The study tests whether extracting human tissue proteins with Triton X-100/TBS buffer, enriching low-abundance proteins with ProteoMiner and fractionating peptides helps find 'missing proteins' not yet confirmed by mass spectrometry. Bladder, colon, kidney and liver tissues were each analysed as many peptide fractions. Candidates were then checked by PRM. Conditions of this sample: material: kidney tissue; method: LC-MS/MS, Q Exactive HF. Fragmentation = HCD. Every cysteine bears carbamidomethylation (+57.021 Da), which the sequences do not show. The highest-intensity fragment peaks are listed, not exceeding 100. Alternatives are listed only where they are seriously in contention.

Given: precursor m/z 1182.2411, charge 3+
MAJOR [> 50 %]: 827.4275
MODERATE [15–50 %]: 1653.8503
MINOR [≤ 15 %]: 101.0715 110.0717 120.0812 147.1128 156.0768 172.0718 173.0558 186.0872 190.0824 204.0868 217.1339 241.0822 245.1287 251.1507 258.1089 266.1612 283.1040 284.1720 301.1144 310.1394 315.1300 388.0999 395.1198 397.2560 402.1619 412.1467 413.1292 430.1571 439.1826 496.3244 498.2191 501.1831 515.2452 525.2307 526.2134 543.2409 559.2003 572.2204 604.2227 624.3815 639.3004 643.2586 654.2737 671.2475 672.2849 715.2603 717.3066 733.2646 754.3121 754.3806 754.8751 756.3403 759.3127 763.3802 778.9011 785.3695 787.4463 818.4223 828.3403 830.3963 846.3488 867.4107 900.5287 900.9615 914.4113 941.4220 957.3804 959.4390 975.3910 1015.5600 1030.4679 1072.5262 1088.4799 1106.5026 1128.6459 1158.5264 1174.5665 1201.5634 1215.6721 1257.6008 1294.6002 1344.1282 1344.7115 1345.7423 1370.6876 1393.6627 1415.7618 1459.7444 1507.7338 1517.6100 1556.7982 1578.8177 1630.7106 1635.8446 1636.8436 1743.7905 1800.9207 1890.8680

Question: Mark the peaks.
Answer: 147.1128 y1; 284.1720 y2; 397.2560 y3; 496.3244 y4; 624.3815 y5; 787.4463 y6; 900.5287 y7; 1015.5600 y8; 1128.6459 y9; 1215.6721 y10; 1344.7115 y11; 1459.7444 y12; 1556.7982 y13; 778.9011 y13²⁺; 1653.8503 y14; 827.4275 y14²⁺; 1800.9207 y15; 900.9615 y15²⁺; 186.0872 b2; 315.1300 b3; 266.1612 y2-H2O; 1635.8446 y14-H2O; 818.4223 y14-H2O²⁺; 217.1339 FP-CO internal; 245.1287 FP internal; 251.1507 IH internal; 258.1089 QE internal; 310.1394 PPD internal; 439.1826 PPDE internal; 526.2134 PPDES internal; 639.3004 PPDESI internal; 101.0715 imm. Q; 110.0717 imm. H; 120.0812 imm. F; 1636.8436 y14-H2O 13C

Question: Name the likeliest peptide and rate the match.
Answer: GQEIELECGTQLCLLFPPDESIDLYQVIHK (prob. 90%)

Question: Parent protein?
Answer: YTH domain-containing protein 1 (YTHDC1, Q96MU7), residues 477 to 506.

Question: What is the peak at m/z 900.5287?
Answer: The peak at m/z 900.5287 is y7: the last 7 residues (LYQVIHK), charge 1+.

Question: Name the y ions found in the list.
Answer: y1, y2, y3, y4, y5, y6, y7, y8, y9, y10, y11, y12, y13, y14 and y15.